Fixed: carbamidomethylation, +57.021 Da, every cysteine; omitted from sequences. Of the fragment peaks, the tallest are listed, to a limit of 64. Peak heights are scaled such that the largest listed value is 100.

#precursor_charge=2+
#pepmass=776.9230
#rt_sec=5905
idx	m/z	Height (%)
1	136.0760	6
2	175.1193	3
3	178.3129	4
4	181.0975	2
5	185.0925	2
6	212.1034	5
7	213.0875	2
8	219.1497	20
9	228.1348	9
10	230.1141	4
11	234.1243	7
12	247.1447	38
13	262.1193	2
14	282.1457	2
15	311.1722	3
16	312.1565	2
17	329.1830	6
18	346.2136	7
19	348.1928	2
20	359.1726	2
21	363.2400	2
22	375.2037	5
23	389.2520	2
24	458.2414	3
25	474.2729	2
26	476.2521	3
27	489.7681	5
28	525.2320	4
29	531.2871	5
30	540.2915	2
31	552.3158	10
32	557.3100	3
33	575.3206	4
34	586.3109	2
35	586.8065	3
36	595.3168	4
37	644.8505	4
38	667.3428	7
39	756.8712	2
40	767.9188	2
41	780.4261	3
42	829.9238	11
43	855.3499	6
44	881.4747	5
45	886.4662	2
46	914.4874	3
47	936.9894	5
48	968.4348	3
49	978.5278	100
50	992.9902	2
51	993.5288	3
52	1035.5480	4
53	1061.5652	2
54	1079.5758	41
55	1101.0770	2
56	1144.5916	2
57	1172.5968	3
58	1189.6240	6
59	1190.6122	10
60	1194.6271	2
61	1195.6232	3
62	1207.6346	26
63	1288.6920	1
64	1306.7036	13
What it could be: {"VFVQTPTIN(deam)YTLR": "99%"}
Mods: deamidation on N9 | Formula: C72H113N17O21 | Calculated mass: 1551.8297 Da | Bond coverage: 10 of 12 | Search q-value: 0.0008 | Source protein: Lysosomal phospholipase A and acyltransferase (PLA2G15, Q8NCC3) | Position in protein: 281-293 | Precursor neutral mass: 1551.831 Da | Order not shown by the fragments: V1-F2, T11-L12
Ion assignments:
136.0760 → imm. Y
175.1193 → y1+
212.1034 → int(QT-H2O)
219.1497 → a2+
228.1348 → int(VQ)
230.1141 → int(QT)
247.1447 → b2+
311.1722 → int(VQT-H2O)
329.1830 → int(VQT)
346.2136 → b3+
375.2037 → int(FVQ)
389.2520 → y3+
474.2729 → b4+
476.2521 → int(FVQT)
489.7681 → y8++
531.2871 → y9-H2O++
540.2915 → y9++
552.3158 → y4+
557.3100 → b5-H2O+
575.3206 → b5+
595.3168 → y10-H2O++
644.8505 → y11-H2O++
667.3428 → y5+
767.9188 → p-H2O++
780.4261 → y6+
881.4747 → y7+
978.5278 → y8+
1061.5652 → y9-H2O+
1079.5758 → y9+
1189.6240 → y10-H2O+
1190.6122 → y10-NH3+
1207.6346 → y10+
1288.6920 → y11-H2O+
1306.7036 → y11+

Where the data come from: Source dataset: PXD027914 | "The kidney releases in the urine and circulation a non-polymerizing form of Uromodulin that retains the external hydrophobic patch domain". Source species: Homo sapiens. Conditions of this sample: method: Orbitrap Fusion Lumos, trypsin digest, EThcD. Proteins were cut into peptides with trypsin. Which fragmentation method? HCD.